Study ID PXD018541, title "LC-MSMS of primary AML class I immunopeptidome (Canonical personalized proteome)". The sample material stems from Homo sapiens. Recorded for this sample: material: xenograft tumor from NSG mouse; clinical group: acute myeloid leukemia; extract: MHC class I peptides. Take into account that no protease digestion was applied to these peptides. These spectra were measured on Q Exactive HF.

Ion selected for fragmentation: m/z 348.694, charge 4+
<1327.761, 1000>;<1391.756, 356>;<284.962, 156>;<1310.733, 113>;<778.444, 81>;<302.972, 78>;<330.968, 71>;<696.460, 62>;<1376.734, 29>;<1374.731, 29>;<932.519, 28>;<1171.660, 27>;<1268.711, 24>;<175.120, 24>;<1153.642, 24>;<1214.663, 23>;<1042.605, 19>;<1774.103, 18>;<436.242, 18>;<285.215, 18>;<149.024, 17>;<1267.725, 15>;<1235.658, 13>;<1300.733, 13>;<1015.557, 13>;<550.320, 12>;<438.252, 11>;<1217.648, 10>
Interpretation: RRM[Oxidation]GPPVGGHRR
Estimated probability: 90%
Lower-ranked matches: nothing close
Modifications: oxidation on M3; Formula: C56H98N26O14S; Bonds covered: 5 of 11; Species: Homo sapiens
Ion assignments: 1391.76 (p+) | 778.44 (y7+) | 932.52 (y9+) | 1171.66 (y11-CH4SO+) | 175.12 (y1+) | 1153.64 (b11-CH4SO+) | 285.22 (a2+) | 1235.66 (y11+) | 1015.56 (y10-CH4SO+) | 550.32 (b5-CH4SO+) | 438.25 (y8++) | 1217.65 (b11+)